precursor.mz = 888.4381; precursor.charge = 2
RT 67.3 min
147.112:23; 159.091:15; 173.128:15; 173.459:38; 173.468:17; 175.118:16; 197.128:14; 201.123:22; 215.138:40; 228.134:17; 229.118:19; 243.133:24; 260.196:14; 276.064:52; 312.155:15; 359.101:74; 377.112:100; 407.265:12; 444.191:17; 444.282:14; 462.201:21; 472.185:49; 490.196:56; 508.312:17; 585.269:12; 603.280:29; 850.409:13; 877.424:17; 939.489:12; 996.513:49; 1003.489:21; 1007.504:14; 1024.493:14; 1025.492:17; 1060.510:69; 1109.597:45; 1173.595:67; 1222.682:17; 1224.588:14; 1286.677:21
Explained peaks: 147.112 = y1 +K; 260.196 = y2 +L; 407.265 = y3 +F; 508.312 = y4 +T; 1003.489 = y9; 1060.510 = y10 +G; 1173.595 = y11 +I; 1286.677 = y12 +I; 276.064 = b2 +C(cam)D; 377.112 = b3 +T; 490.196 = b4 +L; 603.280 = b5 +I; 939.489 = y9-CH4SO; 996.513 = y10-CH4SO; 1109.597 = y11-CH4SO; 1222.682 = y12-CH4SO; 359.101 = b3-H2O; 472.185 = b4-H2O; 585.269 = b5-H2O; 462.201 = a4; 197.128 = int TL-H2O; 215.138 = int TL; 228.134 = int IGG
Suggested sequence: C(cam)DTLIIGGGM(ox)AYTFLK
Confidence: 99%
Theoretical neutral mass: 1774.8634 Da | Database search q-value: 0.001 | Residues whose order the peaks leave open: C1-D2, G8-Y12

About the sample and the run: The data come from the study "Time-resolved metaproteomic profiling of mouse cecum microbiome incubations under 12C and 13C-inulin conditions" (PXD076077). The digest was prepared with trypsin. Acquisition details: instrument Orbitrap Fusion, fragmentation HCD.